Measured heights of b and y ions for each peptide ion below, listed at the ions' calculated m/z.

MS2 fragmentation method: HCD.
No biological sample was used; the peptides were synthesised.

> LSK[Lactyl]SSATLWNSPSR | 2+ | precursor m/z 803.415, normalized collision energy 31
```
MZ: 175.119 | abundance: 71 | ion: y1
MZ: 201.123 | abundance: 13 | ion: b2
MZ: 262.151 | abundance: 7 | ion: y2
MZ: 359.204 | abundance: 46 | ion: y3
MZ: 401.239 | abundance: 23 | ion: b3
MZ: 446.236 | abundance: 47 | ion: y4
MZ: 488.271 | abundance: 17 | ion: b4
MZ: 516.267 | abundance: 8 | ion: y9^2+
MZ: 523.779 | abundance: 2 | ion: b9^2+
MZ: 560.279 | abundance: 44 | ion: y5
MZ: 646.341 | abundance: 11 | ion: b6
MZ: 703.357 | abundance: 12 | ion: y12^2+
MZ: 746.358 | abundance: 99 | ion: y6
MZ: 859.442 | abundance: 54 | ion: y7
MZ: 960.490 | abundance: 65 | ion: y8
MZ: 1031.527 | abundance: 74 | ion: y9
MZ: 1118.559 | abundance: 81 | ion: y10
MZ: 1160.595 | abundance: 1 | ion: b10
MZ: 1205.591 | abundance: 100 | ion: y11
MZ: 1405.707 | abundance: 13 | ion: y12
```

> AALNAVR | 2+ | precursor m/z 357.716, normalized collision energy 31
```
MZ: 143.081 | abundance: 48 | ion: b2
MZ: 175.119 | abundance: 22 | ion: y1
MZ: 230.137 | abundance: 1 | ion: y4^2+
MZ: 256.166 | abundance: 7 | ion: b3
MZ: 274.187 | abundance: 14 | ion: y2
MZ: 286.679 | abundance: 15 | ion: y5^2+
MZ: 322.198 | abundance: 2 | ion: y6^2+
MZ: 345.224 | abundance: 38 | ion: y3
MZ: 370.208 | abundance: 3 | ion: b4
MZ: 441.246 | abundance: 3 | ion: b5
MZ: 459.267 | abundance: 98 | ion: y4
MZ: 540.314 | abundance: 1 | ion: b6
MZ: 572.352 | abundance: 100 | ion: y5
MZ: 643.389 | abundance: 22 | ion: y6
```

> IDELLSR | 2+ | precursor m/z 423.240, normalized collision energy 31
```
MZ: 175.119 | abundance: 22 | ion: y1
MZ: 229.118 | abundance: 62 | ion: b2
MZ: 244.663 | abundance: 1 | ion: y4^2+
MZ: 262.151 | abundance: 20 | ion: y2
MZ: 358.161 | abundance: 23 | ion: b3
MZ: 375.235 | abundance: 51 | ion: y3
MZ: 471.245 | abundance: 3 | ion: b4
MZ: 488.319 | abundance: 38 | ion: y4
MZ: 584.329 | abundance: 1 | ion: b5
MZ: 617.362 | abundance: 100 | ion: y5
MZ: 732.389 | abundance: 87 | ion: y6
```

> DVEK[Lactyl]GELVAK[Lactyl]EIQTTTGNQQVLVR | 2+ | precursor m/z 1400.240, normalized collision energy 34
```
MZ: 175.119 | abundance: 63 | ion: y1
MZ: 274.187 | abundance: 19 | ion: y2
MZ: 387.271 | abundance: 39 | ion: y3
MZ: 544.261 | abundance: 35 | ion: b4
MZ: 601.283 | abundance: 23 | ion: b5
MZ: 614.398 | abundance: 27 | ion: y5
MZ: 728.383 | abundance: 14 | ion: b12^2+
MZ: 730.325 | abundance: 57 | ion: b6
MZ: 742.457 | abundance: 18 | ion: y6
MZ: 843.409 | abundance: 49 | ion: b7
MZ: 856.500 | abundance: 19 | ion: y7
MZ: 913.521 | abundance: 48 | ion: y8
MZ: 942.478 | abundance: 33 | ion: b8
MZ: 1014.569 | abundance: 37 | ion: y9
MZ: 1115.617 | abundance: 64 | ion: y10
MZ: 1216.664 | abundance: 98 | ion: y11
MZ: 1344.723 | abundance: 100 | ion: y12
MZ: 1457.807 | abundance: 90 | ion: y13
MZ: 1586.850 | abundance: 63 | ion: y14
MZ: 1786.966 | abundance: 40 | ion: y15
MZ: 1858.003 | abundance: 74 | ion: y16
MZ: 1957.071 | abundance: 17 | ion: y17
```

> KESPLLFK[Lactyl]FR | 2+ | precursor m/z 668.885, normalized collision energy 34
```
MZ: 175.119 | abundance: 31 | ion: y1
MZ: 258.145 | abundance: 27 | ion: b2
MZ: 322.187 | abundance: 8 | ion: y2
MZ: 345.177 | abundance: 26 | ion: b3
MZ: 408.237 | abundance: 21 | ion: b7^2+
MZ: 522.303 | abundance: 17 | ion: y3
MZ: 555.314 | abundance: 4 | ion: b5
MZ: 669.372 | abundance: 100 | ion: y4
MZ: 782.456 | abundance: 31 | ion: y5
MZ: 895.540 | abundance: 13 | ion: y6
MZ: 992.593 | abundance: 43 | ion: y7
MZ: 1079.625 | abundance: 41 | ion: y8
MZ: 1208.667 | abundance: 15 | ion: y9
```

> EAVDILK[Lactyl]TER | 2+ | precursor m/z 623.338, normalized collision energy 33
```
MZ: 175.119 | abundance: 13 | ion: y1
MZ: 201.087 | abundance: 36 | ion: b2
MZ: 300.155 | abundance: 3 | ion: b3
MZ: 304.162 | abundance: 6 | ion: y2
MZ: 359.708 | abundance: 4 | ion: y5^2+
MZ: 405.209 | abundance: 31 | ion: y3
MZ: 415.182 | abundance: 9 | ion: b4
MZ: 416.250 | abundance: 2 | ion: y6^2+
MZ: 523.298 | abundance: 1 | ion: y8^2+
MZ: 528.266 | abundance: 3 | ion: b5
MZ: 605.325 | abundance: 58 | ion: y4
MZ: 718.409 | abundance: 96 | ion: y5
MZ: 831.493 | abundance: 39 | ion: y6
MZ: 841.467 | abundance: 1 | ion: b7
MZ: 946.520 | abundance: 100 | ion: y7
MZ: 1045.589 | abundance: 30 | ion: y8
MZ: 1116.626 | abundance: 3 | ion: y9
```

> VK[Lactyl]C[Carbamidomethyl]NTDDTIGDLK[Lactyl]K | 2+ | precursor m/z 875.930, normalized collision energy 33
```
MZ: 147.113 | abundance: 57 | ion: y1
MZ: 300.192 | abundance: 100 | ion: b2
MZ: 347.229 | abundance: 67 | ion: y2
MZ: 460.313 | abundance: 45 | ion: y3
MZ: 632.361 | abundance: 81 | ion: y5
MZ: 745.445 | abundance: 26 | ion: y6
MZ: 846.493 | abundance: 27 | ion: y7
MZ: 961.520 | abundance: 31 | ion: y8
MZ: 1076.547 | abundance: 21 | ion: y9
MZ: 1177.595 | abundance: 26 | ion: y10
MZ: 1291.638 | abundance: 34 | ion: y11
```

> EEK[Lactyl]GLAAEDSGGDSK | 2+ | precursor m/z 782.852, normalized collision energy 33
```
MZ: 147.113 | abundance: 71 | ion: y1
MZ: 234.145 | abundance: 36 | ion: y2
MZ: 259.092 | abundance: 24 | ion: b2
MZ: 459.209 | abundance: 26 | ion: b3
MZ: 463.215 | abundance: 24 | ion: y5
MZ: 550.247 | abundance: 56 | ion: y6
MZ: 665.274 | abundance: 29 | ion: y7
MZ: 718.331 | abundance: 45 | ion: y14^2+
MZ: 794.316 | abundance: 54 | ion: y8
MZ: 865.353 | abundance: 65 | ion: y9
MZ: 936.391 | abundance: 100 | ion: y10
MZ: 1049.475 | abundance: 24 | ion: y11
MZ: 1106.496 | abundance: 74 | ion: y12
MZ: 1306.612 | abundance: 22 | ion: y13
```

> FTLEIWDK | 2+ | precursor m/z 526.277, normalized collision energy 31
```
MZ: 147.113 | abundance: 29 | ion: y1
MZ: 249.123 | abundance: 54 | ion: b2
MZ: 262.140 | abundance: 33 | ion: y2
MZ: 281.155 | abundance: 1 | ion: y4^2+
MZ: 362.207 | abundance: 3 | ion: b3
MZ: 402.219 | abundance: 5 | ion: y6^2+
MZ: 448.219 | abundance: 59 | ion: y3
MZ: 452.742 | abundance: 2 | ion: y7^2+
MZ: 491.250 | abundance: 6 | ion: b4
MZ: 561.303 | abundance: 50 | ion: y4
MZ: 604.334 | abundance: 1 | ion: b5
MZ: 690.346 | abundance: 45 | ion: y5
MZ: 790.413 | abundance: 1 | ion: b6
MZ: 803.430 | abundance: 100 | ion: y6
MZ: 904.477 | abundance: 42 | ion: y7
```